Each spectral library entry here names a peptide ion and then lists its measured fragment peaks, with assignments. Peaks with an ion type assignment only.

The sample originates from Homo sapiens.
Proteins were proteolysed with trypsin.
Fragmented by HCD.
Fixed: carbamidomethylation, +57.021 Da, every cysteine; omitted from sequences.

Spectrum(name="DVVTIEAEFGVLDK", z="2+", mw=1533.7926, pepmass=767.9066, mz_values=np.array([120.0810, 129.1023, 130.0864, 147.1133, 173.1287, 183.1134, 187.1079, 187.1444, 201.1242, 215.1023, 215.1391, 262.1396, 314.1716, 375.2254, 397.2097, 415.2173, 510.2923, 531.3135, 678.3871, 807.4226, 878.4617, 989.4863, 1007.5073, 1120.5922, 1221.6390, 1320.6990, 1321.6993]), intensity_values=np.array([689, 430, 206, 308, 75, 92, 931, 75, 250, 999, 189, 191, 264, 221, 583, 267, 114, 225, 339, 250, 474, 109, 896, 437, 630, 86, 93]), annotation=["imm F", "y1-H2O+", "y1-NH3+", "y1+", "int(VT-CO)", "int(VT-H2O)", "a2+", "int(TI-CO)", "int(VT)", "b2+", "int(TI)", "y2+", "b3+", "y3+", "b4-H2O+", "b4+", "b5-H2O+", "y5+", "y6+", "y7+", "y8+", "y9-H2O+", "y9+", "y10+", "y11+", "y12+", "y12+ isotope"])
Match probability: 99%